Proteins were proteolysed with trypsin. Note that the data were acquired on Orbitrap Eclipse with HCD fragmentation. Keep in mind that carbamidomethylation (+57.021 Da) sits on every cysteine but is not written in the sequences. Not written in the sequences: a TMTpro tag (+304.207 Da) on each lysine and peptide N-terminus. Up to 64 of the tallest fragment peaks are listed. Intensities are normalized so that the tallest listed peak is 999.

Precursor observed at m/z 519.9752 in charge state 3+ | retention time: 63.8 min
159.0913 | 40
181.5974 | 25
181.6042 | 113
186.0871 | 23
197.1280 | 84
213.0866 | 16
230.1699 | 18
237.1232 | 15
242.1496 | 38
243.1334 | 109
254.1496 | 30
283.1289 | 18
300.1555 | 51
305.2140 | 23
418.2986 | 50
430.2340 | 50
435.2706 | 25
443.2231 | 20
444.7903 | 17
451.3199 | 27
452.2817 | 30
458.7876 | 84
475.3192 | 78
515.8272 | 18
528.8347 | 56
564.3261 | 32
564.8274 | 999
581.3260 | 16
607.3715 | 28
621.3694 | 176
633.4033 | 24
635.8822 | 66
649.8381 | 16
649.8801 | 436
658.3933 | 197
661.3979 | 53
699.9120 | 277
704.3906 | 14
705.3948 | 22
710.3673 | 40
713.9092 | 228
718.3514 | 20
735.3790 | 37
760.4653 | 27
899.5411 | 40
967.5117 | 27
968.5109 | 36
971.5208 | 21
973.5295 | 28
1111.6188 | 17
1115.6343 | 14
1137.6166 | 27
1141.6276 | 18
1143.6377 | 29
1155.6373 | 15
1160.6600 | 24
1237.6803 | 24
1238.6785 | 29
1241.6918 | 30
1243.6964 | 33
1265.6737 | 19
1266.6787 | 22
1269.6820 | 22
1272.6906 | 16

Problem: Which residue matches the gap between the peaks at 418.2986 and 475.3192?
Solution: The gap equals 57.0206 and corresponds to glycine (G), which has a residue mass of 57.0215.

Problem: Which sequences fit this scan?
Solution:
#1 LGWVRPDLGQL [very strong]

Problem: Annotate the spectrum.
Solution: b1 +L (418.2986), b2 +G (475.3192), b3 +W (661.3979), b4 +V (760.4653), b5^2+ +R (458.7876), b7^2+ +PD (564.8274), b8^2+ +L (621.3694), b9^2+ +G (649.8801), b10^2+ +Q (713.9092), y2-H2O (242.1496), y2-NH3 (243.1334), y3-NH3 (300.1555), b5-NH3 (899.5411), b7-NH3 (1111.6188), b10-NH3^2+ (705.3948), a3 (633.4033), internal GQ (186.0871), internal PD (213.0866), immonium W (159.0913), whole tag (305.2140)